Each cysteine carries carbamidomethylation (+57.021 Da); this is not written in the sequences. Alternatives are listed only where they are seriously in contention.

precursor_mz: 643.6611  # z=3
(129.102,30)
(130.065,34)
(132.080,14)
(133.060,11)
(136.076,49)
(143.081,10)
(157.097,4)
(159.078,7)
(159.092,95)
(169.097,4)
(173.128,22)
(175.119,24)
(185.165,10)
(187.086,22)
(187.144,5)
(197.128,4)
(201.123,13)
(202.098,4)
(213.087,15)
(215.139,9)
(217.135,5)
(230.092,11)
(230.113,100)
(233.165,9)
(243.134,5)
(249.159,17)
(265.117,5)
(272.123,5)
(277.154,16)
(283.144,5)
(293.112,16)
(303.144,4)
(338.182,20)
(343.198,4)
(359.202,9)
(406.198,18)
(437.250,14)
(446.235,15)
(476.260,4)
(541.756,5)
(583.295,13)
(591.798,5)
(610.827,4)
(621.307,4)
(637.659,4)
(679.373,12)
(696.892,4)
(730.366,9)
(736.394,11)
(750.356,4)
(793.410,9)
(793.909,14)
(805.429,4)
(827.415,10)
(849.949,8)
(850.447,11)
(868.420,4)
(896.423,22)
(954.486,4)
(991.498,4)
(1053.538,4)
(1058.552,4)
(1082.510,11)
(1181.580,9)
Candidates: {"SLHVLEGCWVLYELPN": 0.99}
Modifications: only the fixed ones
Precursor error: +5.8 ppm
Cleavages seen: 11 of 15
Organism: Homo sapiens
Termini: one end was not made by the enzyme
Peaks accounted for:
133.060: y1
230.113: y2
343.198: y3
201.123: b2
338.182: b3
437.250: b4
679.373: b6
736.394: b7
896.423: b8
1082.510: b9
541.756: b9^2
1181.580: b10
213.087: y2-NH3
730.366: y6-H2O
173.128: a2
637.659: parent-H2O^3
215.139: int LE-CO
243.134: int LE
249.159: int LY-CO
265.117: int YE-CO
277.154: int LY
293.112: int YE
406.198: int LYE
136.076: imm(Y)
159.092: imm(W)

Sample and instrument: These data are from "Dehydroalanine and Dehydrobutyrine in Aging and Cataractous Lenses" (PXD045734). The sample is from Homo sapiens. Sample conditions: material: lens fiber cells; extract: urea-insoluble fraction; lens region: outer nucleus. The enzyme used for digestion was trypsin. The instrument was Q Exactive, and the fragmentation method was HCD.